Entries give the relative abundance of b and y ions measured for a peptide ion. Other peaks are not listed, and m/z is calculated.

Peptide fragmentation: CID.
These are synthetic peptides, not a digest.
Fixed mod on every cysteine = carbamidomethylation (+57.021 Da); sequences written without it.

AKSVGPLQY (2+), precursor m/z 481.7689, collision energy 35
891.493(1.0) y8 | 781.457(100.0) b8 | 763.398(78.0) y7 | 676.366(19.0) y6 | 653.398(37.0) b7 | 577.298(99.0) y5 | 540.314(2.0) b6 | 520.277(29.0) y4 | 446.250(6.0) y8++ | 443.261(23.0) b5 |
423.224(2.0) y3 | 391.232(24.0) b8++ | 386.240(70.0) b4 | 327.203(4.0) b7++ | 310.140(18.0) y2 | 287.171(10.0) b3 | 200.139(30.0) b2 | 182.081(41.0) y1

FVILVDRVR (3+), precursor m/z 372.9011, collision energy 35
485.314(8.0) y8++ | 435.780(100.0) y7++ | 379.238(8.0) y6++ | 322.696(2.0) y5++ | 247.144(10.0) b2

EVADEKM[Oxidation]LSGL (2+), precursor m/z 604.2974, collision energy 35
1076.493(10.3) b10 | 1019.471(50.0) b9 | 979.477(100.0) y9 | 932.439(69.1) b8 | 908.439(64.7) y8 | 819.355(7.4) b7 | 793.412(51.5) y7 | 672.320(4.4) b6 | 664.370(80.9) y6 | 544.225(19.1) b5 |
539.776(11.8) y10++ | 538.750(33.8) b10++ | 536.275(14.7) y5 | 510.239(35.3) b9++ | 490.242(83.8) y9++ | 466.723(4.4) b8++ | 454.723(27.9) y8++ | 415.182(11.8) b4 | 397.210(29.4) y7++ | 389.239(17.7) y4 |
300.155(7.4) b3 | 276.155(67.6) y3 | 229.118(20.6) b2 | 189.123(39.7) y2

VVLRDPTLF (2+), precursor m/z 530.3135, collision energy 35
960.551(1.0) y8 | 894.541(72.0) b8 | 861.483(46.0) y7 | 781.457(36.0) b7 | 748.399(8.0) y6 | 680.409(2.0) b6 | 592.298(5.0) y5 | 583.356(10.0) b5 | 480.779(8.0) y8++ | 477.271(9.0) y4 |
468.329(9.0) b4 | 447.774(100.0) b8++ | 431.245(7.0) y7++ | 391.232(9.0) b7++ | 380.218(2.0) y3 | 312.228(3.0) b3 | 279.170(18.0) y2 | 199.144(15.0) b2 | 166.086(24.0) y1